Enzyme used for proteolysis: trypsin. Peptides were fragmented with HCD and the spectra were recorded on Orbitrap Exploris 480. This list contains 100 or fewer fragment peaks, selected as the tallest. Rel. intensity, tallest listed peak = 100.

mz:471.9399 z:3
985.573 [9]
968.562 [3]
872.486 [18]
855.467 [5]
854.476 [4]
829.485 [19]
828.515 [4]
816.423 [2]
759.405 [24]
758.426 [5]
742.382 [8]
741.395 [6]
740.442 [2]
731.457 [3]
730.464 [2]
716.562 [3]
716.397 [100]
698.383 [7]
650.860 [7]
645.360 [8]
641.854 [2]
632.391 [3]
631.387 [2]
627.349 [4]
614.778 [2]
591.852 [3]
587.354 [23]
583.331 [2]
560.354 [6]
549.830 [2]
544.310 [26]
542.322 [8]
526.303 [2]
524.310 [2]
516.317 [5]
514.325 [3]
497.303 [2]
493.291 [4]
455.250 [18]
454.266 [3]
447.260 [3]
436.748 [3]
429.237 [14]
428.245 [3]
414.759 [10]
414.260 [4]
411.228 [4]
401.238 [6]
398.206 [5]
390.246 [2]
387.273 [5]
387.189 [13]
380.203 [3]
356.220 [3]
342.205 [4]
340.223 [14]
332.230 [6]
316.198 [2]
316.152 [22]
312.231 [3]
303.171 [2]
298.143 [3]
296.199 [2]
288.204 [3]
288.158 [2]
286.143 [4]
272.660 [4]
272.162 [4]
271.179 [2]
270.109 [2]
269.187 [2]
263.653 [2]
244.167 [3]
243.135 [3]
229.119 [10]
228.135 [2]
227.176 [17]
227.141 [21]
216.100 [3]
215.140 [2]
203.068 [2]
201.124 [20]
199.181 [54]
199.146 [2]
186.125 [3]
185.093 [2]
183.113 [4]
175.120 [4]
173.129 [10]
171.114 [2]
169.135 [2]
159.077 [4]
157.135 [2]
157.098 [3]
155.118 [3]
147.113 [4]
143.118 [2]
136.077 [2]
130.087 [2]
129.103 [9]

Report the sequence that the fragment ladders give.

The precursor at m/z 471.9399 with charge 3+ has a neutral mass of 1412.798 Da.

The y series goes from the C-terminus, and its starting value is water plus a proton (19.018):
y1 147.113: +128.095 = K
y3 332.230: +185.117 = perhaps G + K (order unknown)
y4 447.260: +115.030 = D
y5 544.310: +97.050 = P
y6 645.360: +101.050 = T
y7 759.405: +114.045 = N
y8 872.486: +113.081 = L/I
y9 985.573: +113.087 = L/I
Remaining mass between the last y ion and MH+: 428.23 = a gap of unknown composition

For the b series, read from the N-terminus and start from a proton (1.007):
b2 201.124: +200.117 = perhaps L/I + S, or T + V (order unknown)
b3 316.152: +115.028 = D
b4 429.237: +113.085 = L/I
b5 542.322: +113.085 = L/I

Sequence with mass gaps: {200.117}DLLLNTPD{185.117}K. L is written for L/I.

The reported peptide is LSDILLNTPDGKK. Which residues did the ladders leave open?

200.117 = LS (calculated 200.116)
185.117 = GK (calculated 185.116)
Total: 1412.787 Da calculated, 1412.798 Da from the precursor.

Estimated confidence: 0.99
Matched peaks:
129.103 y1-H2O
130.087 y1-NH3
147.113 y1
173.129 a2
183.113 b2-H2O
201.124 b2
263.653 y5-H2O 2+
270.109 int PDG
272.660 y5 2+
288.158 a3
298.143 b3-H2O
316.152 b3
332.230 y3
342.205 int DIL
380.203 y7 2+
398.206 int PDGK
411.228 b4-H2O
429.237 b4
436.748 y8 2+
447.260 y4
493.291 y9 2+
514.325 a5
524.310 b5-H2O
526.303 y5-H2O
542.322 b5
544.310 y5
549.830 y10 2+
627.349 y6-H2O
641.854 y12-H2O 2+
645.360 y6
650.860 y12 2+
741.395 y7-H2O
742.382 y7-NH3
759.405 y7
854.476 y8-H2O
855.467 y8-NH3
872.486 y8
985.573 y9
Looks chimeric with: IIEAEVLR, 2+, precursor 471.79. Ions: y1 175.120, b2 227.176, y2 288.204, b3 356.220, y3 387.273, y4 516.317, y5 587.354, y6 716.397, y7 829.485